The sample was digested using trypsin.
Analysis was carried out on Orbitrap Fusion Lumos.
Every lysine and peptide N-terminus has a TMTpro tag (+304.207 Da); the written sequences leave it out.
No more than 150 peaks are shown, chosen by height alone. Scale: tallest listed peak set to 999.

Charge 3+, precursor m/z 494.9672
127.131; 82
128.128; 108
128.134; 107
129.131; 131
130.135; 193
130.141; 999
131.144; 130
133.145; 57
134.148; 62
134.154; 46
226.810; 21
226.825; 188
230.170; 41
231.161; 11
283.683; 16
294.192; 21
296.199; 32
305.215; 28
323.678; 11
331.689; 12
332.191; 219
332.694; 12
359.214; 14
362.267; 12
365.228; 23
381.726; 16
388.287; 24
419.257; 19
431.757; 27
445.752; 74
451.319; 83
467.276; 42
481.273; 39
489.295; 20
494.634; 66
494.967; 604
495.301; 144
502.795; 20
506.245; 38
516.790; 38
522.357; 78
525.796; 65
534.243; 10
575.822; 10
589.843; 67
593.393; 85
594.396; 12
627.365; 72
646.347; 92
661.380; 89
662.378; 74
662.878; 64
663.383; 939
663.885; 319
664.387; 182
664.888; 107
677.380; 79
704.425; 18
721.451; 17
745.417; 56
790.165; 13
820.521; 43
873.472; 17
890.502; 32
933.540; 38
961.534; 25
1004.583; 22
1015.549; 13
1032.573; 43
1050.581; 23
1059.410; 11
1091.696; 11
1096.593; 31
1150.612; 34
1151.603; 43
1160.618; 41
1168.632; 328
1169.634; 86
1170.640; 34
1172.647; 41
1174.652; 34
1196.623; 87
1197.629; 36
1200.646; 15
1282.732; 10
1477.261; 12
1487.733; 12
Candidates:
* RSDVQAAK (almost certain)
Modified residues: only the fixed ones
Chemical formula: C51[13C]14H113N15[15N]4O19
Calculated monoisotopic mass: 1481.8811 Da
Mass error: -0.9 ppm
Bond coverage: 6 of 7
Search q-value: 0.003
Marked peaks:
130.14,reporter ion
494.97,parent 3+
332.19,b3 2+
130.14,reporter ion
495.30,parent 3+ 13C
129.13,reporter ion
131.14,reporter ion
128.13,reporter ion
128.13,reporter ion
646.35,b3-NH3
593.39,y3
451.32,y1
127.13,reporter ion
522.36,y2
445.75,b5 2+
134.15,reporter ion
133.15,reporter ion
745.42,b4-NH3
134.15,reporter ion
820.52,y5
1032.57,b7
481.27,b6 2+
516.79,b7 2+
933.54,a6
890.50,b5
305.22,intact tag
961.53,b6
1004.58,a7
489.30,parent-NH3 3+
704.43,y4-NH3
721.45,y4
873.47,b5-NH3
381.73,b4 2+
1015.55,b7-NH3
594.40,y3 13C
332.69,b3 2+ 13C
323.68,b3-NH3 2+
231.16,b1 2+